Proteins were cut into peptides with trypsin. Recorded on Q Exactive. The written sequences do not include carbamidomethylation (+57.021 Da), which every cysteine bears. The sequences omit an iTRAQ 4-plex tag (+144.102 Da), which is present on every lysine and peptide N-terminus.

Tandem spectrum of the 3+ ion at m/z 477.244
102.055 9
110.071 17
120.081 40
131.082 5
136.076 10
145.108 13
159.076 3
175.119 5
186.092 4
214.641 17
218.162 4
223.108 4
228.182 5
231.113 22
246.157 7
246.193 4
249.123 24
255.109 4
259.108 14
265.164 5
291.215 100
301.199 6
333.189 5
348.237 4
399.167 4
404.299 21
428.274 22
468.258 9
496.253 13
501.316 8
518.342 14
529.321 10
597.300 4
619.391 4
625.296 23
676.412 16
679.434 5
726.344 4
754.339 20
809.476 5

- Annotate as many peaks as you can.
  * 102.055 = imm. E
* 110.071 = imm. H
* 120.081 = imm. F
* 136.076 = imm. Y
* 145.108 = cleaved tag
* 214.641 = y2++
* 218.162 = a1
* 231.113 = int. FT-H2O
* 246.157 = b1
* 249.123 = int. FT
* 265.164 = y3++
* 291.215 = y1
* 333.189 = b2
* 428.274 = y2
* 468.258 = a3
* 496.253 = b3
* 529.321 = y3
* 597.300 = a4
* 625.296 = b4
* 726.344 = a5
* 754.339 = b5

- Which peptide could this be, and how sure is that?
  TSYEEFTHK
Estimated probability: 99%

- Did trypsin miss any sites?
  The peptide contains none.